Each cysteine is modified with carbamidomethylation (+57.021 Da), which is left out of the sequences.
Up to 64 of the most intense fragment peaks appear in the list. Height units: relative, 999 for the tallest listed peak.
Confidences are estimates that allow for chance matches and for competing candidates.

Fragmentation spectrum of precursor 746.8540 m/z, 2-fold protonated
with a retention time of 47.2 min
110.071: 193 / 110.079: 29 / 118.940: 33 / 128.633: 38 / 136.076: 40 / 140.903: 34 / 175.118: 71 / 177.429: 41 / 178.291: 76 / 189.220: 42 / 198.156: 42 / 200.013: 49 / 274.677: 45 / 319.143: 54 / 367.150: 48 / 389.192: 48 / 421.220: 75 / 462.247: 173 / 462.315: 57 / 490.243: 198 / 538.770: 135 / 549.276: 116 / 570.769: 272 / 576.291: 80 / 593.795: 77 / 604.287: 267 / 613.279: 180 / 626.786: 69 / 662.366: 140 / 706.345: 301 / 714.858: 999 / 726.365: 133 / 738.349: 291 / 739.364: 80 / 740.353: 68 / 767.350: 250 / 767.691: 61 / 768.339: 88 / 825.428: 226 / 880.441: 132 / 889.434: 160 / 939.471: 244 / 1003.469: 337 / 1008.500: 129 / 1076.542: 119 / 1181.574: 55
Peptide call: [-17.0265]-QLQHNYIQM[+15.9949]YR - secure
Mods: cyclisation to pyroglutamate on the N-terminus and oxidation on M9
Elemental formula: C66H97N19O19S
Precursor mass error: +0.4 ppm
Matched intensity: 74%
Bond coverage: 7 of 10
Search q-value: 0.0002
From protein: Leucine zipper putative tumor suppressor 2 (LZTS2, Q9BRK4)
Organism: Homo sapiens
Measured neutral mass: 1491.693 Da
Ions assigned: 110.07 (immonium H), 136.08 (immonium Y), 175.12 (y1+), 421.22 (y3-CH4SO+), 462.25 (a4+), 490.24 (b4+), 538.77 (y8-CH4SO++), 570.77 (y8++), 576.29 (a5+), 604.29 (b5+), 613.28 (y4+), 662.37 (y5-CH4SO+), 714.86 (precursor-CH4SO++), 726.37 (y5+), 738.35 (precursor-NH3++), 767.35 (b6+), 825.43 (y6-CH4SO+), 880.44 (b7+), 889.43 (y6+), 939.47 (y7-CH4SO+), 1003.47 (y7+), 1008.50 (b8+)

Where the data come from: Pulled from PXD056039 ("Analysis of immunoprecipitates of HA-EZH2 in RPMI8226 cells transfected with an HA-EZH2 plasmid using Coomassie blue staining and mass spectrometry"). Source organism: Homo sapiens. Proteins were subjected to digestion with trypsin. Fragmentation by HCD; spectra measured on LTQ Orbitrap.